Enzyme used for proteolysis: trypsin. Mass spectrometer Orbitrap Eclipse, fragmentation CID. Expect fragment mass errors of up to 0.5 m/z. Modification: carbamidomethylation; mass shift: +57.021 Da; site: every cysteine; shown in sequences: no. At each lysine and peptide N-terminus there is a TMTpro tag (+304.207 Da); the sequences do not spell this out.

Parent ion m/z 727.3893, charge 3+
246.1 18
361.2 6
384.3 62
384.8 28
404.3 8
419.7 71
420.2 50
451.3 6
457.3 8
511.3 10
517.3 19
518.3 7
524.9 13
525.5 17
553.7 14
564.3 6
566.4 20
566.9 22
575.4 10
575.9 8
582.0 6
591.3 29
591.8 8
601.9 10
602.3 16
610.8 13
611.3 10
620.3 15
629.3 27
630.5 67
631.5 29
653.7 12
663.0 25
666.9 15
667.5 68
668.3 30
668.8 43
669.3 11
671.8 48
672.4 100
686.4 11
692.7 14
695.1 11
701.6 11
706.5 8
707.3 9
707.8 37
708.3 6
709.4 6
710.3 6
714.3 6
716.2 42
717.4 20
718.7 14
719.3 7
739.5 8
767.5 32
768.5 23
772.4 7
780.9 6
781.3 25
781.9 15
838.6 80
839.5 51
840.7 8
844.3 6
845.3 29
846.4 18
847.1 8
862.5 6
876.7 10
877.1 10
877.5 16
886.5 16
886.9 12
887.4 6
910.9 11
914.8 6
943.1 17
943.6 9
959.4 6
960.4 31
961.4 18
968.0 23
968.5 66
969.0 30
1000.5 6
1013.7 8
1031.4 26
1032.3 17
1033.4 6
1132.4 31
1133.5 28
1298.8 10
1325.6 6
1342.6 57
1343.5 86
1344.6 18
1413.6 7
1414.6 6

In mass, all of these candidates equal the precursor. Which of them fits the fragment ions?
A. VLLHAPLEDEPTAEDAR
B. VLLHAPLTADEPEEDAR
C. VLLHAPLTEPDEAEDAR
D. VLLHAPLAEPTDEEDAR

B = VLLHAPLTADEPEEDAR. Matching the b and y ions to the spectrum gives 19 for A, 26 for B, 22 for C and 20 for D.

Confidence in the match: 99%
Assigned peaks: [(246.1, "y2"), (361.2, "y3"), (384.3, "b4(2+)"), (404.3, "b1"), (419.7, "b5(2+)"), (517.3, "b2"), (518.3, "b2+i"), (524.9, "b7(2+)"), (566.9, "y10(2+)"), (575.4, "b8(2+)"), (601.9, "b9-H2O(2+)"), (610.8, "b9(2+)"), (630.5, "b3"), (631.5, "b3+i"), (668.8, "b10(2+)"), (671.8, "y12(2+)"), (707.8, "y13(2+)"), (716.2, "y6"), (717.4, "y6+i"), (739.5, "a4"), (767.5, "b4"), (781.3, "b12(2+)"), (838.6, "b5"), (839.5, "b5+i"), (845.3, "y7"), (846.4, "y7+i"), (960.4, "y8"), (961.4, "y8+i"), (968.5, "b15(2+)"), (1031.4, "y9"), (1032.3, "y9+i"), (1132.4, "y10"), (1325.6, "y12-NH3"), (1342.6, "y12"), (1413.6, "y13"), (1414.6, "y13+i")]